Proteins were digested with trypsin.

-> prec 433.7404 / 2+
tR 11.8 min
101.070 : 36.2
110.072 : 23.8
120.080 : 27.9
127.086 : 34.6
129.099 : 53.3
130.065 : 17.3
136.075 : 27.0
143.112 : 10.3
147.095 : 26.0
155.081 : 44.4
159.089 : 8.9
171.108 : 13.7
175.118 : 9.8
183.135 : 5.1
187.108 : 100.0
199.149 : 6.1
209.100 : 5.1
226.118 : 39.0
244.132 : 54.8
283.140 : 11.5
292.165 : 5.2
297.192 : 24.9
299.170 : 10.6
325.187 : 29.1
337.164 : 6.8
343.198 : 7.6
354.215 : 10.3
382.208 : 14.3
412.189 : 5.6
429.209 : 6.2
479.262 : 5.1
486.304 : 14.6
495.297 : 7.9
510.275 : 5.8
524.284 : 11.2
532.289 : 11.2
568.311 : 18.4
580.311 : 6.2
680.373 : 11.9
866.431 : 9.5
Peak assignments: 187.11 [y2] | 244.13 [y3] | 226.12 [y3-H2O] | 101.07 [immonium Q] | 325.19 [y4-H2O] | 568.31 [y7] | 382.21 [internal PGAVG] | 680.37 [b8] | 283.14 [internal GQP] | 524.28 [b6] | 299.17 [b3] | 343.20 [y4] | 479.26 [internal PGAVGP]
Proposed peptides:
* IGQPGAVGPA: 0.75
Observed mass: 865.466 Da